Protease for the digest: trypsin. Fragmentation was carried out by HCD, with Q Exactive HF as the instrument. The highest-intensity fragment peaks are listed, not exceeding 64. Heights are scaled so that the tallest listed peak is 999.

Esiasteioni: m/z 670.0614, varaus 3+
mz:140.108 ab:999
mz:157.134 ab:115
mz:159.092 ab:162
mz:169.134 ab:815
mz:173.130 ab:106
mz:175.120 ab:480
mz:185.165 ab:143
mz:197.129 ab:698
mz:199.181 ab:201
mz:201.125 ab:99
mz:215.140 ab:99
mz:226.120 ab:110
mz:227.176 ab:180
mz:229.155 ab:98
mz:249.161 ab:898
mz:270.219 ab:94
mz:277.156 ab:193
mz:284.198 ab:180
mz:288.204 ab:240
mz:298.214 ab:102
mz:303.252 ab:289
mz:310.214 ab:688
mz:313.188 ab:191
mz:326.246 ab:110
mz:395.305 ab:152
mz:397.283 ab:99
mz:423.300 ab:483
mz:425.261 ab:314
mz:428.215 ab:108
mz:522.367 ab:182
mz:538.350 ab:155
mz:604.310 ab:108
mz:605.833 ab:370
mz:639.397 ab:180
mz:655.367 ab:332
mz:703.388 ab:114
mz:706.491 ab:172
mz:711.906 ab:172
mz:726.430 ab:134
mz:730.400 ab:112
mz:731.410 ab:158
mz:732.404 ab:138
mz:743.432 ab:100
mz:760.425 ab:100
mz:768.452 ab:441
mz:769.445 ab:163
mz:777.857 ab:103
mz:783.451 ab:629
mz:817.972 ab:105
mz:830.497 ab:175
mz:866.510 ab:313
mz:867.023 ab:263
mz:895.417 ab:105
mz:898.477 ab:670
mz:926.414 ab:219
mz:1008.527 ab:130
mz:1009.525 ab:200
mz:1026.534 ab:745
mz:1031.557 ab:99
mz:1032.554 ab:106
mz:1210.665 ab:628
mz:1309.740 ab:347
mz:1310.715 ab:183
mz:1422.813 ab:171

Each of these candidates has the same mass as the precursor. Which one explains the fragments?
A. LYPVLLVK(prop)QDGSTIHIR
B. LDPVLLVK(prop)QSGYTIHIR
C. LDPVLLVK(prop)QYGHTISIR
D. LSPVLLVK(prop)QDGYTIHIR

Answer: A
b and y ions matched in the spectrum: 18 for A, 5 for B, 4 for C and 6 for D.

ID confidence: 0.90
Fragment matches: 175.120 (y1), 288.204 (y2), 425.261 (y3), 538.350 (y4), 639.397 (y5), 726.430 (y6), 783.451 (y7), 898.477 (y8), 1026.534 (y9), 1210.665 (y10), 605.833 (y10++), 1309.740 (y11), 655.367 (y11++), 1422.813 (y12), 711.906 (y12++), 768.452 (y13++), 866.510 (y15++), 277.156 (b2), 1008.527 (y9-H2O), 249.161 (a2), 169.134 (internal PV-CO), 197.129 (internal PV), 199.181 (internal LL-CO), 215.140 (internal TI), 227.176 (internal LL), 284.198 (internal VK(prop)), 310.214 (internal PVL), 313.188 (internal K(prop)Q), 326.246 (internal VLL), 397.283 (internal LVK(prop)), 423.300 (internal PVLL), 428.215 (internal K(prop)QD), 522.367 (internal PVLLV), 706.491 (internal PVLLVK(prop))